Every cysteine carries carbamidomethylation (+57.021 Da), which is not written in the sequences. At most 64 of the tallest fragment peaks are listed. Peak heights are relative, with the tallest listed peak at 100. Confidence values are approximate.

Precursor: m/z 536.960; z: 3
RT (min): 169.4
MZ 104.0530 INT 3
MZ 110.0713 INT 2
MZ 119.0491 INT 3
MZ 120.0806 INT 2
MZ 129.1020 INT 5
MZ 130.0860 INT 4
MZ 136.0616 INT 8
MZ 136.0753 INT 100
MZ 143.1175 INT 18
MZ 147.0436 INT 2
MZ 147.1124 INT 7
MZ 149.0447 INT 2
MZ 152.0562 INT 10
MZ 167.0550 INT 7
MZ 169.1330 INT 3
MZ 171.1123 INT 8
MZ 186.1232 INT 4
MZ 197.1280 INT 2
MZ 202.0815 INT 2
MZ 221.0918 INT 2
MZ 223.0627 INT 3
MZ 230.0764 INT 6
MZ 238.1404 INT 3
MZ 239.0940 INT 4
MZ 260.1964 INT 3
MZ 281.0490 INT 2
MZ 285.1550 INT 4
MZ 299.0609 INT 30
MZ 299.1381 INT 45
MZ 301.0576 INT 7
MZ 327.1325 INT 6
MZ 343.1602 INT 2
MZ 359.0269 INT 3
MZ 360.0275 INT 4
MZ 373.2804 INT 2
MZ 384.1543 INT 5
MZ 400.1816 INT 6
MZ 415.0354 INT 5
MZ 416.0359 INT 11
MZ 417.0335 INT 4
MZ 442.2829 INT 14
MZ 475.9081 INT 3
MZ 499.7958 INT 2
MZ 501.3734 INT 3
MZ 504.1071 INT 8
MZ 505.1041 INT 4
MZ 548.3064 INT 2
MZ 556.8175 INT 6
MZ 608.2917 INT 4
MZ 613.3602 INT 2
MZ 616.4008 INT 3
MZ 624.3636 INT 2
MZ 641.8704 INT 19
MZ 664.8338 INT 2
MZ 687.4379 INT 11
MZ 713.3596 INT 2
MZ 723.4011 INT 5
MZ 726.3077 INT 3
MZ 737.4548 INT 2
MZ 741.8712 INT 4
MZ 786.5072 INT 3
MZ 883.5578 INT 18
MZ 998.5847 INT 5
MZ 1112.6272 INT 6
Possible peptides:
#1 YYGINDPVADKLLK (99%)
Modified residues: none | Elemental formula: C75H117N17O22 | Calculated monoisotopic mass: 1607.8559 Da | Share of listed intensity explained: 69% | Cleavages seen: 13 of 13
Explained peaks:
MZ 104.0530 INT 3 "none"
MZ 110.0713 INT 2 "none"
MZ 119.0491 INT 3 "none"
MZ 120.0806 INT 2 "none"
MZ 129.1020 INT 5 "y1-H2O"
MZ 130.0860 INT 4 "y1-NH3"
MZ 136.0616 INT 8 "none"
MZ 136.0753 INT 100 "immonium Y"
MZ 143.1175 INT 18 "int GI-CO"
MZ 147.0436 INT 2 "none"
MZ 147.1124 INT 7 "y1"
MZ 149.0447 INT 2 "none"
MZ 152.0562 INT 10 "none"
MZ 167.0550 INT 7 "none"
MZ 169.1330 INT 3 "int PV-CO"
MZ 171.1123 INT 8 "int GI"
MZ 186.1232 INT 4 "none"
MZ 197.1280 INT 2 "int PV"
MZ 202.0815 INT 2 "int ND-CO"
MZ 221.0918 INT 2 "int YG"
MZ 223.0627 INT 3 "none"
MZ 230.0764 INT 6 "int ND"
MZ 238.1404 INT 3 "none"
MZ 239.0940 INT 4 "none"
MZ 260.1964 INT 3 "y2"
MZ 281.0490 INT 2 "none"
MZ 285.1550 INT 4 "int GIN"
MZ 299.0609 INT 30 "none"
MZ 299.1381 INT 45 "a2"
MZ 301.0576 INT 7 "none"
MZ 327.1325 INT 6 "b2"
MZ 343.1602 INT 2 "int IND"
MZ 359.0269 INT 3 "none"
MZ 360.0275 INT 4 "none"
MZ 373.2804 INT 2 "y3"
MZ 384.1543 INT 5 "b3"
MZ 400.1816 INT 6 "int GIND"
MZ 415.0354 INT 5 "none"
MZ 416.0359 INT 11 "none"
MZ 417.0335 INT 4 "none"
MZ 442.2829 INT 14 "y8(2+)"
MZ 475.9081 INT 3 "none"
MZ 499.7958 INT 2 "y9(2+)"
MZ 501.3734 INT 3 "y4"
MZ 504.1071 INT 8 "none"
MZ 505.1041 INT 4 "none"
MZ 548.3064 INT 2 "y10-NH3(2+)"
MZ 556.8175 INT 6 "y10(2+)"
MZ 608.2917 INT 4 "none"
MZ 613.3602 INT 2 "y11(2+)"
MZ 616.4008 INT 3 "y5"
MZ 624.3636 INT 2 "none"
MZ 641.8704 INT 19 "y12(2+)"
MZ 664.8338 INT 2 "none"
MZ 687.4379 INT 11 "y6"
MZ 713.3596 INT 2 "none"
MZ 723.4011 INT 5 "y13(2+)"
MZ 726.3077 INT 3 "b6"
MZ 737.4548 INT 2 "none"
MZ 741.8712 INT 4 "none"
MZ 786.5072 INT 3 "y7"
MZ 883.5578 INT 18 "y8"
MZ 998.5847 INT 5 "y9"
MZ 1112.6272 INT 6 "y10"

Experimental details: The sample analysed here came from Homo sapiens. Sample conditions: strain: K562; material: nuclei; treatment: UV crosslinking; dose: 0.4 J/cm2 UVC; extract: serial poly(A) RNA interactome capture; method: nanoLC-MS/MS Q Exactive Plus, data-dependent; fraction: strong anion exchange pH 11. Enzyme used for proteolysis: trypsin. Fragmentation was carried out by HCD.